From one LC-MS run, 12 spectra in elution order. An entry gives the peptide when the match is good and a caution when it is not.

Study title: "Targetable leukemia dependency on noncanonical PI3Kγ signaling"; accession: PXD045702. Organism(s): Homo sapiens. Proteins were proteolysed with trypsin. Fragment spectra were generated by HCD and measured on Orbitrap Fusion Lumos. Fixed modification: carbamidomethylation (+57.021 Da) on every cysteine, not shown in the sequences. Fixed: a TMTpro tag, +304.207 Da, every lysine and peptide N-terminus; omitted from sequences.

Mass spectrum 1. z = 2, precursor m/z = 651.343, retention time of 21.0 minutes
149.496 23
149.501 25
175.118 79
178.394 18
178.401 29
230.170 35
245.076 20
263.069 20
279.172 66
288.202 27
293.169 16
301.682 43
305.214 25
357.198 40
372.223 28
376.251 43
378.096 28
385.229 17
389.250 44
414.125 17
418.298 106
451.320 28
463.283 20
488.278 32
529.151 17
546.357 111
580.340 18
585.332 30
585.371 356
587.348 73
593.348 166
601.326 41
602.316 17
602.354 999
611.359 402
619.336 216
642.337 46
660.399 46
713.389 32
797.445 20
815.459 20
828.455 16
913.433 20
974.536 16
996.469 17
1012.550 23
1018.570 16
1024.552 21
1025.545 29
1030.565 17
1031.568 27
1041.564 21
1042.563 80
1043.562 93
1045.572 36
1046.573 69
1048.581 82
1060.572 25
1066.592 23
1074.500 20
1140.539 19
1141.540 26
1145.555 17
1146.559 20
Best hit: ASSS[Phospho]PVTLR - 85%; ASS[Phospho]SPVTLR - 10%
The fragments leave the site open.
Bonds covered: 6 of 8
Peak identities under the best match:
149.496 23 none
149.501 25 none
175.118 79 y1
178.394 18 none
178.401 29 none
230.170 35 none
245.076 20 none
263.069 20 none
279.172 66 none
288.202 27 y2
293.169 16 none
301.682 43 none
305.214 25 intact tag
357.198 40 none
372.223 28 y3-NH3
376.251 43 b1
378.096 28 none
385.229 17 none
389.250 44 y3
414.125 17 none
418.298 106 none
451.320 28 none
463.283 20 b2
488.278 32 none
529.151 17 none
546.357 111 none
580.340 18 none
585.332 30 none
585.371 356 y5
587.348 73 none
593.348 166 none
601.326 41 none
602.316 17 none
602.354 999 precursor-H3PO4++
611.359 402 none
619.336 216 b4-H3PO4
642.337 46 precursor-H2O++
660.399 46 none
713.389 32 none
797.445 20 none
815.459 20 b6-H3PO4
828.455 16 y8-H3PO4
913.433 20 b6
974.536 16 none
996.469 17 b7-H2O
1012.550 23 none
1018.570 16 none
1024.552 21 none
1025.545 29 none
1030.565 17 none
1031.568 27 none
1041.564 21 none
1042.563 80 none
1043.562 93 none
1045.572 36 none
1046.573 69 none
1048.581 82 none
1060.572 25 none
1066.592 23 none
1074.500 20 none
1140.539 19 none
1141.540 26 none
1145.555 17 none
1146.559 20 none

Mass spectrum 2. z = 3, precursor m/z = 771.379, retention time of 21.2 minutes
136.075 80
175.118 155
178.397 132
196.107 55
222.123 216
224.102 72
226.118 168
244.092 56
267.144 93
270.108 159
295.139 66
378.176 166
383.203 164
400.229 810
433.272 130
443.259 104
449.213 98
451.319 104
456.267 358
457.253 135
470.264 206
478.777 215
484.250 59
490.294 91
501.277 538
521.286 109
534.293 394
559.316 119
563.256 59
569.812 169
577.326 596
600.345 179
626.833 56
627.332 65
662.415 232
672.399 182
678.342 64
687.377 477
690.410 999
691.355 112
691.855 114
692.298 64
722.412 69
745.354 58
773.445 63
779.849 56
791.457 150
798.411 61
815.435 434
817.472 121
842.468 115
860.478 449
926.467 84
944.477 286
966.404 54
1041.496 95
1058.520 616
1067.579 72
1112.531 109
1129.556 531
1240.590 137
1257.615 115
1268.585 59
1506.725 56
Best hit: QGSITS[Phospho]PQANEQSVTPQR - 98%
Bonds covered: 15 of 17
Peak identities:
136.075 80 none
175.118 155 y1
178.397 132 none
196.107 55 none
222.123 216 none
224.102 72 none
226.118 168 int PQ
244.092 56 int NE
267.144 93 none
270.108 159 none
295.139 66 none
378.176 166 none
383.203 164 y3-NH3
400.229 810 y3
433.272 130 b1
443.259 104 none
449.213 98 none
451.319 104 none
456.267 358 none
457.253 135 none
470.264 206 none
478.777 215 none
484.250 59 y4-NH3
490.294 91 b2
501.277 538 y4
521.286 109 none
534.293 394 none
559.316 119 b3-H2O
563.256 59 none
569.812 169 none
577.326 596 b3
600.345 179 y5
626.833 56 none
627.332 65 none
662.415 232 a4
672.399 182 b4-H2O
678.342 64 none
687.377 477 y6
690.410 999 b4
691.355 112 none
691.855 114 none
692.298 64 none
722.412 69 none
745.354 58 none
773.445 63 b5-H2O
779.849 56 none
791.457 150 b5
798.411 61 y7-NH3
815.435 434 y7
817.472 121 none
842.468 115 none
860.478 449 b6-H3PO4
926.467 84 y8-H2O
944.477 286 y8
966.404 54 none
1041.496 95 y9-NH3
1058.520 616 y9
1067.579 72 none
1112.531 109 y10-NH3
1129.556 531 y10
1240.590 137 y11-NH3
1257.615 115 y11
1268.585 59 none
1506.725 56 none

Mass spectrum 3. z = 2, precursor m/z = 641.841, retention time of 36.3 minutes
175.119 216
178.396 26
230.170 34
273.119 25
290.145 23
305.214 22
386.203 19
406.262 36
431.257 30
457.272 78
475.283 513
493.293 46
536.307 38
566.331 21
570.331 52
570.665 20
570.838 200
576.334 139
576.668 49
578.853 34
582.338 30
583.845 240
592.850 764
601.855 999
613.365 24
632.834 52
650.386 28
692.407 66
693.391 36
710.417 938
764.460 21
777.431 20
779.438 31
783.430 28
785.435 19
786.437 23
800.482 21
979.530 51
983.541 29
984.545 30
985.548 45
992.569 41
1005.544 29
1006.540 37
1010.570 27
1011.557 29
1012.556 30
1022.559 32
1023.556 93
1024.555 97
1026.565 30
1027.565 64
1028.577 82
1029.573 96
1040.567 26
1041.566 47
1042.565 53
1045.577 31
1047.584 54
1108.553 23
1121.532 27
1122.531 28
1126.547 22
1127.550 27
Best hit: TS[Phospho]PPLLDR - 99%
Bonds covered: 5 of 7
Peak identities:
175.119 216 y1
178.396 26 none
230.170 34 none
273.119 25 y2-NH3
290.145 23 y2
305.214 22 intact tag
386.203 19 y3-NH3
406.262 36 b1
431.257 30 none
457.272 78 none
475.283 513 b2-H3PO4
493.293 46 none
536.307 38 int PPLLD
566.331 21 none
570.331 52 none
570.665 20 none
570.838 200 none
576.334 139 none
576.668 49 none
578.853 34 none
582.338 30 none
583.845 240 none
592.850 764 precursor-H3PO4++
601.855 999 none
613.365 24 y5
632.834 52 precursor-H2O++
650.386 28 none
692.407 66 y6-H2O
693.391 36 y6-NH3
710.417 938 y6
764.460 21 none
777.431 20 none
779.438 31 y7-H3PO4
783.430 28 none
785.435 19 none
786.437 23 none
800.482 21 none
979.530 51 none
983.541 29 none
984.545 30 none
985.548 45 none
992.569 41 none
1005.544 29 none
1006.540 37 none
1010.570 27 none
1011.557 29 none
1012.556 30 none
1022.559 32 none
1023.556 93 none
1024.555 97 none
1026.565 30 none
1027.565 64 none
1028.577 82 none
1029.573 96 none
1040.567 26 none
1041.566 47 none
1042.565 53 none
1045.577 31 none
1047.584 54 none
1108.553 23 b7
1121.532 27 none
1122.531 28 none
1126.547 22 none
1127.550 27 none

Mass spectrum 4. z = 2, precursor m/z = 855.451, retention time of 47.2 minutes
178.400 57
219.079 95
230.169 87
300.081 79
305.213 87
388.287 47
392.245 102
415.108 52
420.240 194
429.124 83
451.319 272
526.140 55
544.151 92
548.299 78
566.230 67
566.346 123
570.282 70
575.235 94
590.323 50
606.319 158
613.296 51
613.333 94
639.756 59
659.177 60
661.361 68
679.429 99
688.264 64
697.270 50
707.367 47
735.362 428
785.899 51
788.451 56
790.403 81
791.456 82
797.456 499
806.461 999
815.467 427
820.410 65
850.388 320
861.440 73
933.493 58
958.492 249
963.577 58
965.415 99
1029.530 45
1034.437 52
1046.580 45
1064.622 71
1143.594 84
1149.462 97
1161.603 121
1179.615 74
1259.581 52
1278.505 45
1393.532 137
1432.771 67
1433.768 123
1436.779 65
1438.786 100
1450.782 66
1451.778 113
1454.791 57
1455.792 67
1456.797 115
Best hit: SSS[Phospho]TGNLLDK - 60%; SS[Phospho]STGNLLDK - 40%
The fragments leave the site open.
Peak identities under the best match:
178.400 57 none
219.079 95 none
230.169 87 none
300.081 79 none
305.213 87 intact tag
388.287 47 none
392.245 102 b1
415.108 52 none
420.240 194 none
429.124 83 none
451.319 272 y1
526.140 55 none
544.151 92 none
548.299 78 b3-H3PO4
566.230 67 none
566.346 123 y2
570.282 70 none
575.235 94 none
590.323 50 none
606.319 158 none
613.296 51 none
613.333 94 none
639.756 59 none
659.177 60 none
661.361 68 none
679.429 99 y3
688.264 64 none
697.270 50 none
707.367 47 none
735.362 428 none
785.899 51 none
788.451 56 none
790.403 81 none
791.456 82 none
797.456 499 none
806.461 999 precursor-H3PO4++
815.467 427 none
820.410 65 b6-H3PO4
850.388 320 none
861.440 73 none
933.493 58 b7-H3PO4
958.492 249 none
963.577 58 y6
965.415 99 none
1029.530 45 none
1034.437 52 none
1046.580 45 b8-H3PO4
1064.622 71 y7
1143.594 84 none
1149.462 97 none
1161.603 121 b9-H3PO4
1179.615 74 none
1259.581 52 b9
1278.505 45 none
1393.532 137 none
1432.771 67 none
1433.768 123 none
1436.779 65 none
1438.786 100 none
1450.782 66 none
1451.778 113 none
1454.791 57 none
1455.792 67 none
1456.797 115 none

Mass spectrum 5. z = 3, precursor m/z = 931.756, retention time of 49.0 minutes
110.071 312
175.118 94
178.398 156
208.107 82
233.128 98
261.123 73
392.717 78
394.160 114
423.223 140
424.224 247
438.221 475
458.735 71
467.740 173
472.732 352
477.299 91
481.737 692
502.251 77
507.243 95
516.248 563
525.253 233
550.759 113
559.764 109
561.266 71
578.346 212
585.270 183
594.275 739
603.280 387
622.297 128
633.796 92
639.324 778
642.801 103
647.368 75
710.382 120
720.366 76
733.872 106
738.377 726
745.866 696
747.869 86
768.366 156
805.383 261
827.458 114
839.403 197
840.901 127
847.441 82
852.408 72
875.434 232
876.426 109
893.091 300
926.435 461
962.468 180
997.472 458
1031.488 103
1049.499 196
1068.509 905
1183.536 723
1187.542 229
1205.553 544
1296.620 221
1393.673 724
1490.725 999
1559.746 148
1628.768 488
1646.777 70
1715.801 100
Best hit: TATCHSSSS[Phospho]PPIDAASAEPYGFR - 75%; TATCHSSS[Phospho]SPPIDAASAEPYGFR - 20%
The fragments leave the site open.
Peak identities under the best match:
110.071 312 Imm-H
175.118 94 y1
178.398 156 none
208.107 82 none
233.128 98 int PY-CO
261.123 73 int PY
392.717 78 none
394.160 114 none
423.223 140 int PPID
424.224 247 none
438.221 475 b5++
458.735 71 none
467.740 173 none
472.732 352 b6-H2O++
477.299 91 b2
481.737 692 b6++
502.251 77 none
507.243 95 none
516.248 563 b7-H2O++
525.253 233 b7++
550.759 113 none
559.764 109 b8-H2O++
561.266 71 none
578.346 212 b3
585.270 183 none
594.275 739 none
603.280 387 b9-H3PO4++
622.297 128 y5-NH3
633.796 92 none
639.324 778 y5
642.801 103 none
647.368 75 none
710.382 120 a4
720.366 76 b4-H2O
733.872 106 none
738.377 726 b4
745.866 696 y14++
747.869 86 none
768.366 156 y6
805.383 261 none
827.458 114 none
839.403 197 y7
840.901 127 none
847.441 82 a5
852.408 72 none
875.434 232 b5
876.426 109 none
893.091 300 none
926.435 461 y8
962.468 180 b6
997.472 458 y9
1031.488 103 b7-H2O
1049.499 196 b7
1068.509 905 y10
1183.536 723 y11
1187.542 229 b21-H3PO4++
1205.553 544 b9-H3PO4
1296.620 221 y12
1393.673 724 y13
1490.725 999 y14
1559.746 148 y15-H3PO4
1628.768 488 none
1646.777 70 y16-H3PO4
1715.801 100 none

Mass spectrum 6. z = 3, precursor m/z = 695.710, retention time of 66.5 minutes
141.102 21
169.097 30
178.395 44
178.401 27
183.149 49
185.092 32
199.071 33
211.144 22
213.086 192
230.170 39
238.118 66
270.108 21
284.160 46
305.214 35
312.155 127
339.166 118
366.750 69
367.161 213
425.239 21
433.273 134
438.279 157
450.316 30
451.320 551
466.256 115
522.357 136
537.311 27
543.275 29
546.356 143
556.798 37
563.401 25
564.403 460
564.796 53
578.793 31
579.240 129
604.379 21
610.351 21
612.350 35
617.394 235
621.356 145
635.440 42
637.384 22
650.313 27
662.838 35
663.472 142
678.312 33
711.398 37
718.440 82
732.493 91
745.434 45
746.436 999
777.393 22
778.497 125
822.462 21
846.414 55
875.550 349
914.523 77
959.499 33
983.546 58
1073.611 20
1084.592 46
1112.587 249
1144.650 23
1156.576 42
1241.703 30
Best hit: QLAEPAS[Phospho]EPDVLK - 99%
Bonds covered: 10 of 12
Peak identities:
141.102 21 int PA-CO
169.097 30 int PA
178.395 44 none
178.401 27 none
183.149 49 none
185.092 32 int PD-CO
199.071 33 none
211.144 22 none
213.086 192 int PD
230.170 39 none
238.118 66 none
270.108 21 none
284.160 46 none
305.214 35 intact tag
312.155 127 int PDV
339.166 118 none
366.750 69 none
367.161 213 none
425.239 21 int PDVL
433.273 134 b1
438.279 157 y5++
450.316 30 none
451.320 551 y1
466.256 115 none
522.357 136 none
537.311 27 y7-H3PO4++
543.275 29 none
546.356 143 b2
556.798 37 none
563.401 25 none
564.403 460 y2
564.796 53 none
578.793 31 none
579.240 129 none
604.379 21 none
610.351 21 none
612.350 35 none
617.394 235 b3
621.356 145 y9-H3PO4++
635.440 42 none
637.384 22 none
650.313 27 none
662.838 35 none
663.472 142 y3
678.312 33 none
711.398 37 none
718.440 82 a4
732.493 91 none
745.434 45 none
746.436 999 b4
777.393 22 none
778.497 125 y4
822.462 21 none
846.414 55 none
875.550 349 y5
914.523 77 b6
959.499 33 none
983.546 58 b7-H3PO4
1073.611 20 y7-H3PO4
1084.592 46 none
1112.587 249 b8-H3PO4
1144.650 23 y8-H3PO4
1156.576 42 none
1241.703 30 y9-H3PO4

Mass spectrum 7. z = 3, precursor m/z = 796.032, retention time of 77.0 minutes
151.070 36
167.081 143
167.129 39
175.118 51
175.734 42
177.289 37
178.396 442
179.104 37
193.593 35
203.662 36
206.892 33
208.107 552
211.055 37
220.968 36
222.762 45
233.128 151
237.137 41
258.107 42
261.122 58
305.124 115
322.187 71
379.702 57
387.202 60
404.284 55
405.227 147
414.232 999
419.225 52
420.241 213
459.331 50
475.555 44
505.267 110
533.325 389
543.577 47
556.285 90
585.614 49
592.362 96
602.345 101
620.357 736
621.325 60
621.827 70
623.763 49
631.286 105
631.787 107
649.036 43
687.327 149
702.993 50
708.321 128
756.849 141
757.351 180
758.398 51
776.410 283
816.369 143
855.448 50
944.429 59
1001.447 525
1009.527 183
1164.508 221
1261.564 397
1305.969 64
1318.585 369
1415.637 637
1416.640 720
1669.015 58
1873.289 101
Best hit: DLSSS[Phospho]PPGPYGQEMYAFR - 75%; DLSS[Phospho]SPPGPYGQEMYAFR - 20%
The fragments leave the site open.
Peak identities under the best match:
151.070 36 none
167.081 143 none
167.129 39 none
175.118 51 y1
175.734 42 none
177.289 37 none
178.396 442 none
179.104 37 none
193.593 35 none
203.662 36 none
206.892 33 none
208.107 552 none
211.055 37 none
220.968 36 none
222.762 45 none
233.128 151 int PY-CO
237.137 41 none
258.107 42 int QE
261.122 58 int PY
305.124 115 none
322.187 71 y2
379.702 57 none
387.202 60 none
404.284 55 none
405.227 147 none
414.232 999 none
419.225 52 none
420.241 213 b1
459.331 50 none
475.555 44 none
505.267 110 none
533.325 389 b2
543.577 47 none
556.285 90 y4
585.614 49 none
592.362 96 a3
602.345 101 b3-H2O
620.357 736 b3
621.325 60 none
621.827 70 none
623.763 49 none
631.286 105 y10++
631.787 107 y10++ iso1
649.036 43 none
687.327 149 y5
702.993 50 none
708.321 128 y12++
756.849 141 y13++
757.351 180 y13++ iso1
758.398 51 none
776.410 283 b5-H3PO4
816.369 143 y6
855.448 50 none
944.429 59 y7
1001.447 525 y8
1009.527 183 none
1164.508 221 y9
1261.564 397 y10
1305.969 64 none
1318.585 369 y11
1415.637 637 y12
1416.640 720 y12 iso1
1669.015 58 none
1873.289 101 none

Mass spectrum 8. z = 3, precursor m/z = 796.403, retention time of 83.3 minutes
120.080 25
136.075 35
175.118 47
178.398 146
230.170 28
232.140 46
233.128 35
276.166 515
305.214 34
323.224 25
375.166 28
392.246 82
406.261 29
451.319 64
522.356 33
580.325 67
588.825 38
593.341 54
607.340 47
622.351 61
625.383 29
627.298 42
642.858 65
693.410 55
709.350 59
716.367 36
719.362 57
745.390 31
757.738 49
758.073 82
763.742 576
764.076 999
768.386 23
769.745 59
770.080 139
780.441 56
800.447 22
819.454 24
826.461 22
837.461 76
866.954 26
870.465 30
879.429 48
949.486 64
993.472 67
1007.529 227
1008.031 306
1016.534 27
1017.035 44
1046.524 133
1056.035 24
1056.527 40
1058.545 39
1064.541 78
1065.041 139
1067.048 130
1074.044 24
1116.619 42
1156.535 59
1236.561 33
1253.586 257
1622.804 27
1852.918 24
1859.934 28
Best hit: SPS[Phospho]LESLSRPPSLGFGDTR - 85%; S[Phospho]PSLESLSRPPSLGFGDTR - 10%
The fragments leave the site open.
Bonds covered: 7 of 18
Peak identities under the best match:
120.080 25 Imm-F
136.075 35 none
175.118 47 y1
178.398 146 none
230.170 28 none
232.140 46 none
233.128 35 none
276.166 515 y2
305.214 34 intact tag
323.224 25 none
375.166 28 none
392.246 82 b1
406.261 29 none
451.319 64 none
522.356 33 none
580.325 67 none
588.825 38 none
593.341 54 none
607.340 47 none
622.351 61 b9-H3PO4++
625.383 29 none
627.298 42 none
642.858 65 none
693.410 55 none
709.350 59 none
716.367 36 none
719.362 57 none
745.390 31 y14++
757.738 49 none
758.073 82 none
763.742 576 precursor-H3PO4+++
764.076 999 precursor-H3PO4+++ iso1
768.386 23 b11++
769.745 59 none
770.080 139 none
780.441 56 none
800.447 22 b5-H3PO4
819.454 24 b13-H3PO4++
826.461 22 none
837.461 76 none
866.954 26 none
870.465 30 none
879.429 48 none
949.486 64 none
993.472 67 none
1007.529 227 b17-H3PO4++
1008.031 306 b17-H3PO4++ iso1
1016.534 27 none
1017.035 44 none
1046.524 133 y10
1056.035 24 none
1056.527 40 b17++
1058.545 39 none
1064.541 78 none
1065.041 139 none
1067.048 130 none
1074.044 24 none
1116.619 42 none
1156.535 59 none
1236.561 33 none
1253.586 257 none
1622.804 27 b12
1852.918 24 none
1859.934 28 none

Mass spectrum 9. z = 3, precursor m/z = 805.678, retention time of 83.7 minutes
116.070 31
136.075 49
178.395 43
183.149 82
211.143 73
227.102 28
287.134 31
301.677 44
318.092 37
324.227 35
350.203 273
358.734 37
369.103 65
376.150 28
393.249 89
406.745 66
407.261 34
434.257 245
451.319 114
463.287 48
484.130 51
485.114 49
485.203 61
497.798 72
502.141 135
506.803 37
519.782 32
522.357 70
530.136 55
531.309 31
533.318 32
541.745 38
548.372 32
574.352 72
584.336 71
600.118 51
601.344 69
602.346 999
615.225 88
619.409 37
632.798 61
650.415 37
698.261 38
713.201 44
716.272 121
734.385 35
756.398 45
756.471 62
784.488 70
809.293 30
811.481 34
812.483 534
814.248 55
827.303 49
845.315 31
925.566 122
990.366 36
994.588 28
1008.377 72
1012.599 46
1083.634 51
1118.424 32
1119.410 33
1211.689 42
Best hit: EPAPLLSAQYETLS[Phospho]DS[Phospho]DD - 95%
Bonds covered: 8 of 17
Peak identities:
116.070 31 none
136.075 49 Imm-Y
178.395 43 none
183.149 82 int PL-CO
211.143 73 int PL
227.102 28 none
287.134 31 int SAQ
301.677 44 none
318.092 37 y3-H3PO4
324.227 35 int PLL
350.203 273 none
358.734 37 none
369.103 65 none
376.150 28 none
393.249 89 none
406.745 66 none
407.261 34 none
434.257 245 b1
451.319 114 none
463.287 48 none
484.130 51 none
485.114 49 none
485.203 61 none
497.798 72 none
502.141 135 none
506.803 37 none
519.782 32 none
522.357 70 none
530.136 55 none
531.309 31 b2
533.318 32 none
541.745 38 none
548.372 32 none
574.352 72 a3
584.336 71 b3-H2O
600.118 51 y5-H3PO4
601.344 69 none
602.346 999 b3
615.225 88 none
619.409 37 none
632.798 61 none
650.415 37 none
698.261 38 none
713.201 44 y6-H3PO4
716.272 121 none
734.385 35 none
756.398 45 none
756.471 62 none
784.488 70 a5
809.293 30 none
811.481 34 none
812.483 534 b5
814.248 55 y7-H3PO4
827.303 49 none
845.315 31 none
925.566 122 b6
990.366 36 none
994.588 28 b7-H2O
1008.377 72 none
1012.599 46 b7
1083.634 51 b8
1118.424 32 none
1119.410 33 none
1211.689 42 b9

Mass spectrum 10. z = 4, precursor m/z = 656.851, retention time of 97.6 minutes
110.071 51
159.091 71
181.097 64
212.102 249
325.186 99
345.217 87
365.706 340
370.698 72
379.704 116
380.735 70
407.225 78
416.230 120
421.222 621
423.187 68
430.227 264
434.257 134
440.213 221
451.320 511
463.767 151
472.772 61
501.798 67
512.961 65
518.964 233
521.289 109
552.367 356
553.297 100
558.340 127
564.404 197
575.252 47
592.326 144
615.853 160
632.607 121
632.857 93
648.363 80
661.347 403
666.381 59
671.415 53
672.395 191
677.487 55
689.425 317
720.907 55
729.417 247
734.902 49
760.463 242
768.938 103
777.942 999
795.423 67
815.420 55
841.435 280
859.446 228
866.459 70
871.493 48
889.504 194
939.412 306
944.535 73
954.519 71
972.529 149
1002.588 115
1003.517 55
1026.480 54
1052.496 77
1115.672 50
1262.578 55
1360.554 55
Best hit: ESAS[Phospho]PTIPNLDLLEAHTK - 99%
Bonds covered: 14 of 17
Peak identities:
110.071 51 Imm-H
159.091 71 none
181.097 64 none
212.102 249 int PN
325.186 99 int IPN
345.217 87 y3++
365.706 340 none
370.698 72 none
379.704 116 none
380.735 70 y4++
407.225 78 none
416.230 120 none
421.222 621 none
423.187 68 none
430.227 264 none
434.257 134 b1
440.213 221 int PNLD
451.320 511 y1
463.767 151 none
472.772 61 none
501.798 67 y6++
512.961 65 none
518.964 233 y11+++
521.289 109 b2
552.367 356 y2
553.297 100 int PNLDL
558.340 127 y7++
564.404 197 none
575.252 47 none
592.326 144 b3
615.853 160 y8++
632.607 121 none
632.857 93 none
648.363 80 none
661.347 403 b4-H3PO4
666.381 59 int PNLDLL
671.415 53 y3-H2O
672.395 191 y9++
677.487 55 none
689.425 317 y3
720.907 55 y10-NH3++
729.417 247 y10++
734.902 49 none
760.463 242 y4
768.938 103 y11-H2O++
777.942 999 y11++
795.423 67 none
815.420 55 none
841.435 280 none
859.446 228 b6-H3PO4
866.459 70 none
871.493 48 y5-H2O
889.504 194 y5
939.412 306 b6-H2O
944.535 73 none
954.519 71 none
972.529 149 b7-H3PO4
1002.588 115 y6
1003.517 55 none
1026.480 54 none
1052.496 77 b7-H2O
1115.672 50 y7
1262.578 55 none
1360.554 55 none

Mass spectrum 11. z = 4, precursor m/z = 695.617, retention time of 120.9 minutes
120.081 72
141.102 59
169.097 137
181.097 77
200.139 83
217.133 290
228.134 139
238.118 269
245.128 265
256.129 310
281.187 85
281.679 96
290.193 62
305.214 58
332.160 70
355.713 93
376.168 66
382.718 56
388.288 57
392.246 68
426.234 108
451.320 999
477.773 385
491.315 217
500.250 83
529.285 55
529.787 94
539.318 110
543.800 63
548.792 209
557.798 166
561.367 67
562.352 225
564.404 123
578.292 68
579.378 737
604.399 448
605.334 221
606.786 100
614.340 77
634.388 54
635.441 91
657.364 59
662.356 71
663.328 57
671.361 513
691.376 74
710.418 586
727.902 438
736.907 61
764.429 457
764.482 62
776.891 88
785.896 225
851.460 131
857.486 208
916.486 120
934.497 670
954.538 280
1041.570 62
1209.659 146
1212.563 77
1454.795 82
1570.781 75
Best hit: SVLCST[Phospho]PTINIPASPFMQK - 95%
Bonds covered: 12 of 18
Peak identities:
120.081 72 Imm-F
141.102 59 int PA-CO
169.097 137 int PA
181.097 77 none
200.139 83 int IN-CO
217.133 290 int PF-CO
228.134 139 int IN
238.118 269 int PAS-H2O
245.128 265 int PF
256.129 310 int PAS
281.187 85 none
281.679 96 y2-NH3++
290.193 62 y2++
305.214 58 intact tag
332.160 70 int SPF
355.713 93 y3++
376.168 66 int PFM
382.718 56 none
388.288 57 none
392.246 68 b1
426.234 108 int PTIN
451.320 999 y1
477.773 385 y5++
491.315 217 b2
500.250 83 int PASPF
529.285 55 none
529.787 94 none
539.318 110 int PTINI
543.800 63 none
548.792 209 none
557.798 166 none
561.367 67 y2-H2O
562.352 225 y2-NH3
564.404 123 none
578.292 68 none
579.378 737 y2
604.399 448 b3
605.334 221 y8++
606.786 100 none
614.340 77 none
634.388 54 none
635.441 91 none
657.364 59 none
662.356 71 none
663.328 57 none
671.361 513 none
691.376 74 none
710.418 586 y3
727.902 438 none
736.907 61 none
764.429 457 b4
764.482 62 none
776.891 88 none
785.896 225 none
851.460 131 b5
857.486 208 y4
916.486 120 none
934.497 670 b6-H3PO4
954.538 280 y5
1041.570 62 y6
1209.659 146 y8
1212.563 77 b8-H2O
1454.795 82 none
1570.781 75 b11

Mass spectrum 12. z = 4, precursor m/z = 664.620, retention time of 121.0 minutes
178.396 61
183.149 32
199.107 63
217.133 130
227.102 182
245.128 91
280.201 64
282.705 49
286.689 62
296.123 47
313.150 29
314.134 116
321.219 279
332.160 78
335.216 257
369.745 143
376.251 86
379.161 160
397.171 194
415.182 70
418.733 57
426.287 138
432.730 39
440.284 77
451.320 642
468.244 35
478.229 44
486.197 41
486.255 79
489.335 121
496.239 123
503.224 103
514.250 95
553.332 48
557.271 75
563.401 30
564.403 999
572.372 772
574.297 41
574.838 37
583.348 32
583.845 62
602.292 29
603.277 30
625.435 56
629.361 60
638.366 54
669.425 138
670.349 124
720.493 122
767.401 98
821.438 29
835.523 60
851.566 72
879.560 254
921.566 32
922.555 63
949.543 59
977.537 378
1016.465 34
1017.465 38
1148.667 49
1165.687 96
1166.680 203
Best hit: AIT[Phospho]PPLPESTVPFSNGVLK - 99%
Bonds covered: 10 of 18
Peak identities:
178.396 61 none
183.149 32 none
199.107 63 int PE-CO
217.133 130 int PF-CO
227.102 182 int PE
245.128 91 int PF
280.201 64 none
282.705 49 y2++
286.689 62 none
296.123 47 int PES-H2O
313.150 29 none
314.134 116 int PES
321.219 279 none
332.160 78 int PFS
335.216 257 none
369.745 143 none
376.251 86 b1
379.161 160 none
397.171 194 none
415.182 70 int PEST
418.733 57 none
426.287 138 none
432.730 39 none
440.284 77 none
451.320 642 y1
468.244 35 none
478.229 44 none
486.197 41 none
486.255 79 none
489.335 121 b2
496.239 123 none
503.224 103 int PFSNG
514.250 95 int PESTV
553.332 48 none
557.271 75 none
563.401 30 none
564.403 999 y2
572.372 772 b3-H3PO4
574.297 41 none
574.838 37 y8-NH3++
583.348 32 y8++
583.845 62 none
602.292 29 int PFSNGV
603.277 30 none
625.435 56 none
629.361 60 none
638.366 54 none
669.425 138 b4-H3PO4
670.349 124 b3
720.493 122 y4
767.401 98 b4
821.438 29 none
835.523 60 none
851.566 72 none
879.560 254 b6-H3PO4
921.566 32 y6
922.555 63 none
949.543 59 a6
977.537 378 b6
1016.465 34 none
1017.465 38 none
1148.667 49 y8-NH3
1165.687 96 y8
1166.680 203 none